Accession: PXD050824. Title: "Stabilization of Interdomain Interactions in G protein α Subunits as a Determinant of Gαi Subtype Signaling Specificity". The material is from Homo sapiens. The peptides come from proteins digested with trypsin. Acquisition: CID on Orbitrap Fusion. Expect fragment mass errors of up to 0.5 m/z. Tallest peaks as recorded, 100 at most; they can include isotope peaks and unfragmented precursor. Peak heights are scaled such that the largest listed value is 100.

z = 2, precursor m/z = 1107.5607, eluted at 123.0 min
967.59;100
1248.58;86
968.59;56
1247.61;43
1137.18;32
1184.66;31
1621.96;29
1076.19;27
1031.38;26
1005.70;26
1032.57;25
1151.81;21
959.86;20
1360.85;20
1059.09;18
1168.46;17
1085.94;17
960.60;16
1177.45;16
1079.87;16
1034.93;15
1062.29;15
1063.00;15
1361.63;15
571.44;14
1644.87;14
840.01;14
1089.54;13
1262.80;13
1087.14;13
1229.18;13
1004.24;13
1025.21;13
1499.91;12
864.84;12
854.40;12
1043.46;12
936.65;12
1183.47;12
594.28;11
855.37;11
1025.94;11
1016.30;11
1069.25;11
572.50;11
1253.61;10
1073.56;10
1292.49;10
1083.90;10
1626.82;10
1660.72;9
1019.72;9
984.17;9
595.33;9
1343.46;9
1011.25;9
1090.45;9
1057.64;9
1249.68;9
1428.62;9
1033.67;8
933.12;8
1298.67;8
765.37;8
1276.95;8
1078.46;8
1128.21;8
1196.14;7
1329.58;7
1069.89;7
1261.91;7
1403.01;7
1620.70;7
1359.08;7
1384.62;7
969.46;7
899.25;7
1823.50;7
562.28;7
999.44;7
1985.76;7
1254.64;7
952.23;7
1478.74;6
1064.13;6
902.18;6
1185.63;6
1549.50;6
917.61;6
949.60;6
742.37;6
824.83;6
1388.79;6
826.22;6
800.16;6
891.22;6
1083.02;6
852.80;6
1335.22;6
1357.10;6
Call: [TMT6plex]-ILDESEDTDLPYPPPQR
Posterior probability: 0.99
Could also be: -
Modified residues: a TMT 6/10/11-plex tag on the N-terminus | Calculated mass: 2213.1055 Da | Error: +0.6 ppm | Explained intensity: 22% | Cleavages seen: 6 of 16 | Protein: Dysferlin (DYSF, O75923) | Observed mass: 2213.107 Da | Residues the ladder does not order: L2-D3, E4-E6, D7-D9, P11-Y12, P13-R17
Matched peaks: b3 (571.44) | y5 (594.28) | y7 (854.40) | y16++ (936.65) | y8-H2O (949.60) | y8 (967.59) | y8 13C (968.59) | b9 (1247.61) | y11 (1298.67) | b10 (1360.85) | b12 (1620.70) | y14-NH3 (1626.82)